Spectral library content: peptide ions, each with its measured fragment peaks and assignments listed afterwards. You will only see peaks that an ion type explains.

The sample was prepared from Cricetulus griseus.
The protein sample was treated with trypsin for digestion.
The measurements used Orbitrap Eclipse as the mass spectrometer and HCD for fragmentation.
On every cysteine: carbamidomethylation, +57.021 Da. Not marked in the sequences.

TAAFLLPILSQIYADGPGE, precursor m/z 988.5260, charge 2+
244.130	188	b3
302.135	999	y3
324.229	135	int(LLP)
332.197	146	int(AFL)
359.156	508	y4
373.187	122	b4-H2O
391.196	177	b4
403.235	115	int(AAFL)
474.184	273	y5
476.287	138	a5
486.272	439	b5-H2O
504.283	491	b5
527.214	147	y6-H2O
539.319	233	int(PILSQ)
545.220	403	y6
589.374	164	a6
599.358	429	b6-H2O
617.368	407	b6
652.403	310	int(PILSQI)
708.285	293	y7
821.373	172	y8
1341.664	183	y13-H2O
1359.681	301	y13
Posterior probability: 99%